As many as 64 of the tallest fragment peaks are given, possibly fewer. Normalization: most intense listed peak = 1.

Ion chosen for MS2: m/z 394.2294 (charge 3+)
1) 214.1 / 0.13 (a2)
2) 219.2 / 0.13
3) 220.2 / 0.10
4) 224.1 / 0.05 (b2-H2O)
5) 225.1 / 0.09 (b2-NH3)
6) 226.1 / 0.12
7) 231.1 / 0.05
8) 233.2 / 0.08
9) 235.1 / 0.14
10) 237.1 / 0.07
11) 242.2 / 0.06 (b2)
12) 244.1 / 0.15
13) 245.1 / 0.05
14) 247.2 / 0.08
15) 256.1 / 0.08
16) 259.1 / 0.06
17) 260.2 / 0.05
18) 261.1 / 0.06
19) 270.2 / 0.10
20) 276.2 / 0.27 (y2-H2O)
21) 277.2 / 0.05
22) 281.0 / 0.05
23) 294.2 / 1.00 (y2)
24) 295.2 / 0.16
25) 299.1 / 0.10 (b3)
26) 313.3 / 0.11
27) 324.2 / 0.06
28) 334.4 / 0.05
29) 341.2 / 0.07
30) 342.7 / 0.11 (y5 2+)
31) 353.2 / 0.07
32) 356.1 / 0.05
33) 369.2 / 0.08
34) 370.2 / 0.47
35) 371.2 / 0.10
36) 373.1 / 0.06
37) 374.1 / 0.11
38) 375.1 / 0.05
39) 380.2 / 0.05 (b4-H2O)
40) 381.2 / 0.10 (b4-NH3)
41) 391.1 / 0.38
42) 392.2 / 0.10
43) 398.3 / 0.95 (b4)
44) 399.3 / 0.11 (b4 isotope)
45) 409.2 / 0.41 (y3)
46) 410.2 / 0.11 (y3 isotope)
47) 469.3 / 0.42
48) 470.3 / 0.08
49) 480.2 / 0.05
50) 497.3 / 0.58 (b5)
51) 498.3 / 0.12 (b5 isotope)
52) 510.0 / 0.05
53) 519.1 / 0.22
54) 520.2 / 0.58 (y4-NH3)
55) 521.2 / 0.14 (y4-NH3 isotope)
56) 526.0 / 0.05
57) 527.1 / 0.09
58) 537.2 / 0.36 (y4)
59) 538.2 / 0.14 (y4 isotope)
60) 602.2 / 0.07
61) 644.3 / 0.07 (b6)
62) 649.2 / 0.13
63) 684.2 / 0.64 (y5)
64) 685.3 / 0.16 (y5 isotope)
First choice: KIGVVFQDFK
Confidence in the match: 99%
Modifications: none
Calculated monoisotopic mass: 1179.6652 Da
Explained intensity: 59%
Bond coverage: 7 of 9
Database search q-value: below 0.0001
Taxon: Bacillus subtilis
Order not fixed by the main ion series: K1-I2, F9-K10

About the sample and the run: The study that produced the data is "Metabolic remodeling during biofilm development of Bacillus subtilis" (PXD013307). This one is from Bacillus subtilis subsp. subtilis NCIB 3610 = ATCC 6051 = DSM 10. Recorded for this sample: strain: NCIB 3610; material: pellicle biofilm cells; time: 32 h. Proteins were cut into peptides with trypsin. The technique used to fragment the peptides was HCD. The fragment scans are low resolution (about ±0.5 m/z).